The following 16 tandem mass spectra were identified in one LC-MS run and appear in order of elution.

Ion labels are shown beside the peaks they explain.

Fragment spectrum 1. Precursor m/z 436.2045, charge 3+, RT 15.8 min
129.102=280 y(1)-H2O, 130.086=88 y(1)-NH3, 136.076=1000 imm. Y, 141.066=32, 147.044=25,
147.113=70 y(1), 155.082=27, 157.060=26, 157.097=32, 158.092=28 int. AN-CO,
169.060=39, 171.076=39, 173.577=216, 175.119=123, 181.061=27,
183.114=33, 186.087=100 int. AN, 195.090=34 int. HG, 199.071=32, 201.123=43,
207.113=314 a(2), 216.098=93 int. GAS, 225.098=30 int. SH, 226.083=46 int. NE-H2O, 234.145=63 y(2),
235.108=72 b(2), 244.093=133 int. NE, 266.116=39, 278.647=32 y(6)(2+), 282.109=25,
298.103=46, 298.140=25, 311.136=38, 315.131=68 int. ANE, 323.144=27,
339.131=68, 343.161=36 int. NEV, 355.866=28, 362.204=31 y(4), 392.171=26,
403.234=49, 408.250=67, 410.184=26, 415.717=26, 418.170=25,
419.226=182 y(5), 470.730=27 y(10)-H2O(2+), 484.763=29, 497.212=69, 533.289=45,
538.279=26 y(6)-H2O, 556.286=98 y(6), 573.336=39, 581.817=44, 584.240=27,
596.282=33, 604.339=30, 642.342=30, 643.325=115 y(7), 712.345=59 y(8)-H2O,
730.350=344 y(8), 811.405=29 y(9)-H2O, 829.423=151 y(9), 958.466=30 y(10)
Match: YANEVSSHGGASK
P(correct): 0.99
Other contenders: none found

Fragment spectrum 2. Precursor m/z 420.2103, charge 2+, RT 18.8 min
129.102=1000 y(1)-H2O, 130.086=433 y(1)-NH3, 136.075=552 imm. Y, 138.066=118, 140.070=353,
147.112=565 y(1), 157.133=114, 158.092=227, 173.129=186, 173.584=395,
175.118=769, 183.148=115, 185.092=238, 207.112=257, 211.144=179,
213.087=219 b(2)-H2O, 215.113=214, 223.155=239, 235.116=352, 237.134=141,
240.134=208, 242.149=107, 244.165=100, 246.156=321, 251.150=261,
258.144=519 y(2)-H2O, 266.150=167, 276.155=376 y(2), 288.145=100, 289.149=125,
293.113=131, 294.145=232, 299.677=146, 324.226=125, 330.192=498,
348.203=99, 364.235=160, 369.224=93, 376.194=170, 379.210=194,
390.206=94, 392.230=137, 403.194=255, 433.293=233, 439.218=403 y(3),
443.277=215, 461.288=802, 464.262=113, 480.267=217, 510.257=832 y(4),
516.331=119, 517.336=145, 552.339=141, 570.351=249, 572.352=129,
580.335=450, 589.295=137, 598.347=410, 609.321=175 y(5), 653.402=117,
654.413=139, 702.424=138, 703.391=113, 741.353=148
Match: ETVAYEK
P(correct): 0.99
Other contenders: none found

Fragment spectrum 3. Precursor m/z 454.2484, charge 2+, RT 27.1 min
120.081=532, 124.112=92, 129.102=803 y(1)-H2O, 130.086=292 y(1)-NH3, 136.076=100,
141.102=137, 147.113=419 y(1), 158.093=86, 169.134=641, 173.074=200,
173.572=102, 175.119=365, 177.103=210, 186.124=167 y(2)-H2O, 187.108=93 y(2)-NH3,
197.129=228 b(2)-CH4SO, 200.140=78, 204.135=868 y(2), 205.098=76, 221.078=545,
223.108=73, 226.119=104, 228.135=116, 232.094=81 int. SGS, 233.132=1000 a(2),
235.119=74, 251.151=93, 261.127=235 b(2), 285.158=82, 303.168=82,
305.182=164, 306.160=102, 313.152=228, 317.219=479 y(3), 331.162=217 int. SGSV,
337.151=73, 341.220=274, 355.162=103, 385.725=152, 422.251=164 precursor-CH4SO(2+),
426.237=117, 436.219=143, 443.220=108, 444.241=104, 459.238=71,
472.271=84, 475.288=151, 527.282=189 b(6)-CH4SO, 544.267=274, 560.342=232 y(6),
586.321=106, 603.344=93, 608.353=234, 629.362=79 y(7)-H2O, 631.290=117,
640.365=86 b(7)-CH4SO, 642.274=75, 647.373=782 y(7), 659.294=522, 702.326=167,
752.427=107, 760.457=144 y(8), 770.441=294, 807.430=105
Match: M[Oxidation]LSGSVIGK
P(correct): 0.99
Other contenders: none found

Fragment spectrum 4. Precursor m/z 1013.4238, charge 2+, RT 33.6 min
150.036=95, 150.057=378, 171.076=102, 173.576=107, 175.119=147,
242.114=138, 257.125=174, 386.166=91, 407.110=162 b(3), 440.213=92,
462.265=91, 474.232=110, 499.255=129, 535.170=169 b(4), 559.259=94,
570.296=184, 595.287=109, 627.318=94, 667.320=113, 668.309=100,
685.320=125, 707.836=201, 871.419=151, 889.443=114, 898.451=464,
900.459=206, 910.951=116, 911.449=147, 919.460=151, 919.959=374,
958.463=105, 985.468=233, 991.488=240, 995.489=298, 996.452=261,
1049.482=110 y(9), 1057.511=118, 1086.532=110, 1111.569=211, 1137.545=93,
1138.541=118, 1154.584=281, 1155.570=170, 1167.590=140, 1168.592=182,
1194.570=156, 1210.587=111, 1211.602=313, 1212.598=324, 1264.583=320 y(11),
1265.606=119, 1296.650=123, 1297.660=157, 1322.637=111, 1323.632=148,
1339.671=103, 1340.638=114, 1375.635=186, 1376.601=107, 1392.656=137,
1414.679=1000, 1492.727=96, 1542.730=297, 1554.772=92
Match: C[Methylthio]EQQVQSQDQENTSDLK
P(correct): 0.90
Other contenders: none found

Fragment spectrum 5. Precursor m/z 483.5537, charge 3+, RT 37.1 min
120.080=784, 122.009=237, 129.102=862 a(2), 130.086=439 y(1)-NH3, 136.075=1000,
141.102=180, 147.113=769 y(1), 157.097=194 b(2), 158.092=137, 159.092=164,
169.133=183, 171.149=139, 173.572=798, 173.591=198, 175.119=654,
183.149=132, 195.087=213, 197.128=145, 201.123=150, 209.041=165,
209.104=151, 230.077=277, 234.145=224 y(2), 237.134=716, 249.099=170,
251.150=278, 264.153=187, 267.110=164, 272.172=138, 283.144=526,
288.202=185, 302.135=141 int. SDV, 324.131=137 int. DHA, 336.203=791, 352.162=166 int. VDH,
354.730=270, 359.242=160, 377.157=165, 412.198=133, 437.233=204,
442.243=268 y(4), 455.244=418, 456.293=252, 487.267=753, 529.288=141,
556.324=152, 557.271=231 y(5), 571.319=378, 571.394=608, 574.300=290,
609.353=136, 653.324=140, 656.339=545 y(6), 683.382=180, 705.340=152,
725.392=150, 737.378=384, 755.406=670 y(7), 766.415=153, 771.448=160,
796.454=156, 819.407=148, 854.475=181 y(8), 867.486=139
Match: VGSC[Methylthio]SDVVVDHASK
P(correct): 0.99
Other contenders: none found

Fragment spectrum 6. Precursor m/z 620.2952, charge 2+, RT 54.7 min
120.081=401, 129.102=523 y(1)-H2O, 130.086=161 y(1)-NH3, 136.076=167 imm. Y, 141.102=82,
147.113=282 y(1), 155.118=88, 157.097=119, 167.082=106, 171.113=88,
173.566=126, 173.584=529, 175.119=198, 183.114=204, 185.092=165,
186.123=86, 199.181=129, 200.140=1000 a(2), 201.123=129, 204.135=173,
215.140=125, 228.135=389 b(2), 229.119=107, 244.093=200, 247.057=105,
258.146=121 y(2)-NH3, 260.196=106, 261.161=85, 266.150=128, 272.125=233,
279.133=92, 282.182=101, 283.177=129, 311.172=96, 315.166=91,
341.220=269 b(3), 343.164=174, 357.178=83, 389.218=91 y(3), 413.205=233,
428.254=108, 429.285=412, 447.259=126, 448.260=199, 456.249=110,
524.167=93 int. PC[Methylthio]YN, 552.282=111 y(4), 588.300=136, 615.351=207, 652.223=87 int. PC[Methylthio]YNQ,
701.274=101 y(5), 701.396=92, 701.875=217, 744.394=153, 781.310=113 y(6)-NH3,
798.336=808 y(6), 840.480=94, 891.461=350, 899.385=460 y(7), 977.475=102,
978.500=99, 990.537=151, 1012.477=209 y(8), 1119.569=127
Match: NLLTPC[Methylthio]YNQK
P(correct): 0.99
Other contenders: none found
Probable second peptide in the scan: VGDAIPSVEVFEGEPGKK [z=3] - b(2) 157.097, b(3) 272.125, b(4) 343.164, y(4) 429.285, b(5) 456.249, y(6) 615.351, y(7) 744.394, y(8) 891.461, y(9) 990.537

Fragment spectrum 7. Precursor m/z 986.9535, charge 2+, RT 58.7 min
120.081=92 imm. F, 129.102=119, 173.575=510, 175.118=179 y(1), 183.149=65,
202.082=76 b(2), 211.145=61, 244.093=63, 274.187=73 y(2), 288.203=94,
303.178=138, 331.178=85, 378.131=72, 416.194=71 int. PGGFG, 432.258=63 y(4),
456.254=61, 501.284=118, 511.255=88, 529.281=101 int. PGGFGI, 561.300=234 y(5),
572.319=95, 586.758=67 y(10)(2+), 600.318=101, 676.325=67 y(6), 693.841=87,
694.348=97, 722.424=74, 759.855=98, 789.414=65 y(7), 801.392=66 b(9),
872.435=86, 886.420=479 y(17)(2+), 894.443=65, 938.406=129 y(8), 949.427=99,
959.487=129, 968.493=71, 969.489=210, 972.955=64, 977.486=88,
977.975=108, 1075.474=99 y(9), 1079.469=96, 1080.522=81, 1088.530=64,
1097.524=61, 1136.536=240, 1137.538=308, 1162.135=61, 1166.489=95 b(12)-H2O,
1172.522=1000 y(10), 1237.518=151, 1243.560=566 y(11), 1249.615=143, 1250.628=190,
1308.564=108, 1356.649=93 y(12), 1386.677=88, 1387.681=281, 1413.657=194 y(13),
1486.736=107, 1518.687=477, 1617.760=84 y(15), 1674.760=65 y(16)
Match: SNPGGFGIAPHC[Methylthio]LDEGTVR
P(correct): 0.99
Other contenders: none found
Probable second peptide in the scan: LASTLVHLGEYQAAVDGAR [z=2] - y(3) 303.178, b(7) 722.424, y(11) 1136.536, y(12) 1249.615, y(13) 1386.677

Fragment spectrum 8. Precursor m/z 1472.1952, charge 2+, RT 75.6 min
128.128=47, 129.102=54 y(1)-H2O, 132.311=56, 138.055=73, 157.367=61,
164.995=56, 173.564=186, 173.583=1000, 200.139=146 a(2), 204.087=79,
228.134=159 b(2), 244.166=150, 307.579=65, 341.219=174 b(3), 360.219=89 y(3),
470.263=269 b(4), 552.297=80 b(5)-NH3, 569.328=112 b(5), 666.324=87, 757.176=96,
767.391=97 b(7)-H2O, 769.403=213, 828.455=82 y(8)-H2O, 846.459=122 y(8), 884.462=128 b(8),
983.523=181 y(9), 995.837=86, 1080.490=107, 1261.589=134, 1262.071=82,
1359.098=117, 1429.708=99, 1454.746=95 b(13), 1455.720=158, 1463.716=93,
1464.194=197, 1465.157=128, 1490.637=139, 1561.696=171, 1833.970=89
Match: NLLEVSEVEQELAC[Methylthio]QNDHSSALQNVK
P(correct): 0.90
Other contenders: none found

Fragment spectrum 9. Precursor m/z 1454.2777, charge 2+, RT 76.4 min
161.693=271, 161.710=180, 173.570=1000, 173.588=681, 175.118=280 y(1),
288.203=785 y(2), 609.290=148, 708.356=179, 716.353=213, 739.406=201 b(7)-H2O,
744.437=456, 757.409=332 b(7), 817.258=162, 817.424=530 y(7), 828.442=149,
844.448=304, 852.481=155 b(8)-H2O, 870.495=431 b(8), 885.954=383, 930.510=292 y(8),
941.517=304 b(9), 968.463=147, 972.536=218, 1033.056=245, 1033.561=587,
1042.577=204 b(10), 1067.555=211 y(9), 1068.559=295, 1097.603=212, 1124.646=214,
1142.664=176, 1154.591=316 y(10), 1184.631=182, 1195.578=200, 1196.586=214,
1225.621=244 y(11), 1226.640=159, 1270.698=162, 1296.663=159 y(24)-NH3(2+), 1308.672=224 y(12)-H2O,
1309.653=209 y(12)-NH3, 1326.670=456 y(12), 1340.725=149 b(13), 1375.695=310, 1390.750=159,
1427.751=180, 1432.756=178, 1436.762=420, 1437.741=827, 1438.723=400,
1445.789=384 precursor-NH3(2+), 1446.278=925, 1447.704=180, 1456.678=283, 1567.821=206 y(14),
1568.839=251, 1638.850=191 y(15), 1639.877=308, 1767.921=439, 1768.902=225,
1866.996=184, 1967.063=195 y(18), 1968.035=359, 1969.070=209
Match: LGKEETVLATVQALQTASHLSQQADLR
P(correct): 0.99
Other contenders: none found

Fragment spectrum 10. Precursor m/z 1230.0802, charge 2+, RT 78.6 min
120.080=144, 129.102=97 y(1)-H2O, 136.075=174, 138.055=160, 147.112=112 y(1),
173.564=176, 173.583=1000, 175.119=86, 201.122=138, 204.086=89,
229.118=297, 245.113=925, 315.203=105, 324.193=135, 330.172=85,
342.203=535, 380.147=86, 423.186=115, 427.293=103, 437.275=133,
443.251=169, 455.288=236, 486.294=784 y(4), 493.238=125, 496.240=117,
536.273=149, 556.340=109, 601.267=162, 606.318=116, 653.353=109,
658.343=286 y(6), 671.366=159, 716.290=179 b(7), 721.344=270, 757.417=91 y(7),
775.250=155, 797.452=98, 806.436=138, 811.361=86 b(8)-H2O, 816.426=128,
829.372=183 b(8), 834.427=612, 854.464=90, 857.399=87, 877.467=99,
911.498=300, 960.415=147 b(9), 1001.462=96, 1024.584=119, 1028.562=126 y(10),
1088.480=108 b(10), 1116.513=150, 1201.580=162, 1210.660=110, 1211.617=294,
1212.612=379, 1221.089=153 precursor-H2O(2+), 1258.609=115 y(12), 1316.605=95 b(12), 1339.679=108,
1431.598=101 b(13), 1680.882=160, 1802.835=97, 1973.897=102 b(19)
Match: ALASC[Methylthio]HSLMQLDDGTLVGDPLEK
P(correct): 0.99
Other contenders: none found

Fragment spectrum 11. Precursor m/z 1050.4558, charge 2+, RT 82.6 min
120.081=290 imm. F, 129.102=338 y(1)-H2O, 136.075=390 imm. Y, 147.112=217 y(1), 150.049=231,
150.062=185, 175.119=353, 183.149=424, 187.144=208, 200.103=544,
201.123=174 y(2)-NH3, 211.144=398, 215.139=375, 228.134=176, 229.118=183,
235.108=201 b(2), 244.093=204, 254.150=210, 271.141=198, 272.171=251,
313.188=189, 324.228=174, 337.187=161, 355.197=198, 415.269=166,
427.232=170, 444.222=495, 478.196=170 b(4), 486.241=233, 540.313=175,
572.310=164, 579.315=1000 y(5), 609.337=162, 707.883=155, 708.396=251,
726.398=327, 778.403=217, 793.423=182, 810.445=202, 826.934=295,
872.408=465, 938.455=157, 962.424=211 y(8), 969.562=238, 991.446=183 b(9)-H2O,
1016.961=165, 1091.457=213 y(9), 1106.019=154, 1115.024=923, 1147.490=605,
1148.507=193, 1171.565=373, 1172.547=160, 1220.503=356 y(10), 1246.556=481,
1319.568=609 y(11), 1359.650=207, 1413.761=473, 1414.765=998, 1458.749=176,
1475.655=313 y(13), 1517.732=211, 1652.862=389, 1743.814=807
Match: YAQDFGVVEESC[Methylthio]FPYTAK
P(correct): 0.99
Other contenders: none found

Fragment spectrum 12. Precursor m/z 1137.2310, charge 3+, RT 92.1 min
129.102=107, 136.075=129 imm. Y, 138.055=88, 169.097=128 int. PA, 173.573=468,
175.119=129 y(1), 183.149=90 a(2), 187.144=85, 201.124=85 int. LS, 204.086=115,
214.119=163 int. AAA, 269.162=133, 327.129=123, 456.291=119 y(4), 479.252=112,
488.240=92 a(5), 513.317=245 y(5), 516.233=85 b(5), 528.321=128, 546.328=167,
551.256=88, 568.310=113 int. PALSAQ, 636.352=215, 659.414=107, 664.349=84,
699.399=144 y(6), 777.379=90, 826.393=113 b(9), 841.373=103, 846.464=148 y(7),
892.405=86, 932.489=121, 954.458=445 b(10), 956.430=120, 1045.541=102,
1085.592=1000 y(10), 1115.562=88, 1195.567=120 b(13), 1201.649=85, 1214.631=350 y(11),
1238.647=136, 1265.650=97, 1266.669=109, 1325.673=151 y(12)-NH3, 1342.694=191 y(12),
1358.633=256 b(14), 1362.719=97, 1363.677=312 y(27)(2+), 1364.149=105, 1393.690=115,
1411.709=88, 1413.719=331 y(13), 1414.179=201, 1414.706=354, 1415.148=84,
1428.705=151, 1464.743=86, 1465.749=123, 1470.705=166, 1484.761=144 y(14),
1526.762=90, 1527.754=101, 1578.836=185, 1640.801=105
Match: LPGC[Methylthio]VPAAAQPGSYPALSAQAAQEPAAFWGPLAR
P(correct): 0.90
Other contenders: none found

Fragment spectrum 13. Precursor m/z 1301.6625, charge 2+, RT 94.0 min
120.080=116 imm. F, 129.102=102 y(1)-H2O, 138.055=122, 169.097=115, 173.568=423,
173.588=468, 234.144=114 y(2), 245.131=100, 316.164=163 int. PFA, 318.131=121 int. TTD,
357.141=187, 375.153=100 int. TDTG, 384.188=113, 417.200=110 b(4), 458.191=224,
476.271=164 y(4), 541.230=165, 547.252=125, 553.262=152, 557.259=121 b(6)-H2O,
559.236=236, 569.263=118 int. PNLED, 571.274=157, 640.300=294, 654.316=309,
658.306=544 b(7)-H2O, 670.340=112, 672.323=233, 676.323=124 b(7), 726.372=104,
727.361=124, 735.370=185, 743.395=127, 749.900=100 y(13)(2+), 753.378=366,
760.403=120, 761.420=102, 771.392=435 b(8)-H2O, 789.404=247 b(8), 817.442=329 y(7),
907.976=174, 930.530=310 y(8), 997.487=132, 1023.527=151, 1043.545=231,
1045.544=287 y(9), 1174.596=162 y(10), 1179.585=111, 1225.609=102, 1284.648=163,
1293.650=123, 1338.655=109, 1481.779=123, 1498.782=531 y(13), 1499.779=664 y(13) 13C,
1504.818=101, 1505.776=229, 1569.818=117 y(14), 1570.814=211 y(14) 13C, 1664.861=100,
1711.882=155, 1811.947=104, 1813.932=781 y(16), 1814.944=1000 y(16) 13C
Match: VTTDTGTIPFAPNLEDINNILESK
P(correct): 0.90
Other contenders: none found

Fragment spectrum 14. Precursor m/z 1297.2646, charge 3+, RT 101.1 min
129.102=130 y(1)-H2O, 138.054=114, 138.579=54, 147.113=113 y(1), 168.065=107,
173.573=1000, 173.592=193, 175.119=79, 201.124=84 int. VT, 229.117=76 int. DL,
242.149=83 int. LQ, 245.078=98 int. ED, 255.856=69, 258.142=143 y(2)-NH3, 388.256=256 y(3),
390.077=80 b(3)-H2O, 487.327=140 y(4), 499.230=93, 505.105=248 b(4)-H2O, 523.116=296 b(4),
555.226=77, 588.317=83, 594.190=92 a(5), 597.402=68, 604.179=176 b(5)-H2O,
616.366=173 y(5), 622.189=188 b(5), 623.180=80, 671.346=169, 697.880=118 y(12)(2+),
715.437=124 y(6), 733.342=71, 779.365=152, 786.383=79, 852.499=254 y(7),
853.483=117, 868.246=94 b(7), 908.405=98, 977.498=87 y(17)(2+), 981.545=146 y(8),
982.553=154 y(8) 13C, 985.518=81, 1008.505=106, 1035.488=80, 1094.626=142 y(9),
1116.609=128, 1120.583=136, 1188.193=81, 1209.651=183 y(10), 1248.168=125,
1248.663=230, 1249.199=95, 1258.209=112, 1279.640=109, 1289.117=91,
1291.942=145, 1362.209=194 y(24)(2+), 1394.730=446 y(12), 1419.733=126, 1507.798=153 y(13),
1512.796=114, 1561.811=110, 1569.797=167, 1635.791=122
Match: EC[Methylthio]EDVMDWINDKEAIVTSEELGQDLEHVEVLQK
P(correct): 0.99
Other contenders: none found

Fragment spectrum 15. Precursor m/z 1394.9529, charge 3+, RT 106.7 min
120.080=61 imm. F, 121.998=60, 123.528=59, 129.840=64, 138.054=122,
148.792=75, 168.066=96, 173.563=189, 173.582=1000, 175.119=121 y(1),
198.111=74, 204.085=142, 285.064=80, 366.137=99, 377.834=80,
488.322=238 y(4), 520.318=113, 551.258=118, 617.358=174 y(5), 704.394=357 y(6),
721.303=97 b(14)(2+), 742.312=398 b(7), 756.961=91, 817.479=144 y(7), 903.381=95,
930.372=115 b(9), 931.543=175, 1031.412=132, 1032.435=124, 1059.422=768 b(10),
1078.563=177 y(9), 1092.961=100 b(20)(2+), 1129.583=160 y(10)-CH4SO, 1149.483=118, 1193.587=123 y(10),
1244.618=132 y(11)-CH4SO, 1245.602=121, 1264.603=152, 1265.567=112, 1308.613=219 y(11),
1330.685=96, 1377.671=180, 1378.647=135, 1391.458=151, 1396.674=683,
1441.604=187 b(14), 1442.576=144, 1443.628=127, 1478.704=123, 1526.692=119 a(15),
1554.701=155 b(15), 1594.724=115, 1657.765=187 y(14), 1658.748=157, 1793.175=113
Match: SRDNGPDGMEPEGVIESNWNEIVDSFDDM[Oxidation]NLSESLLR
P(correct): 0.90
Other contenders: none found

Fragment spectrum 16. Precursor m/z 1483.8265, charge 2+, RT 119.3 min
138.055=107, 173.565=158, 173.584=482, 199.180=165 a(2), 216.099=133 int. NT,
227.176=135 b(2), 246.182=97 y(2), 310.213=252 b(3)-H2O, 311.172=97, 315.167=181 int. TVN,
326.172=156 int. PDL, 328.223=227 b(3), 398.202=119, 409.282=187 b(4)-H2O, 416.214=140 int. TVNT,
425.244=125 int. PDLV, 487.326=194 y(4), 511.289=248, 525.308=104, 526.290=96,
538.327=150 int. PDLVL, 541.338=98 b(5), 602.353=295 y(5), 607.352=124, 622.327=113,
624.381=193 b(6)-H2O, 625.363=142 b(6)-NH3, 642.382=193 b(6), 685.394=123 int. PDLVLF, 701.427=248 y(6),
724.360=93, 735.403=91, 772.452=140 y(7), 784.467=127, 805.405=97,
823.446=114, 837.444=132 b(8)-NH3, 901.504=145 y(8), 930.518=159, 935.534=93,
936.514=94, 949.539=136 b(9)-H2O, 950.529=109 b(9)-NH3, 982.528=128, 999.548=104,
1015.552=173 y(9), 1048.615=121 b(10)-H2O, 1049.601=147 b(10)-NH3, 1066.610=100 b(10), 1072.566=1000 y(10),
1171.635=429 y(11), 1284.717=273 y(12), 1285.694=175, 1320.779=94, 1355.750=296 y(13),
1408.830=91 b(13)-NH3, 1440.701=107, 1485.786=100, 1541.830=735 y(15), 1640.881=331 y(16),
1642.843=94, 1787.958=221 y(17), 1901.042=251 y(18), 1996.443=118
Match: LITVNTPDLVLFVGEALVGNEAVDQLVK
P(correct): 0.99
Other contenders: none found

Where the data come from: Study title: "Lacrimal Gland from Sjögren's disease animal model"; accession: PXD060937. Sampled organism(s): Mus musculus. The study compares the lacrimal gland proteome of a mouse model of Sjögren's disease and aqueous-deficient dry eye with wild-type control mice. Lacrimal glands from 38-week-old male NOD-derived NOR/LtJ mice and age- and sex-matched BALB/c controls were analysed by label-free quantitative proteomics. Proteolytic enzyme: trypsin. The instrument was Orbitrap Fusion ETD, and the fragmentation method was HCD.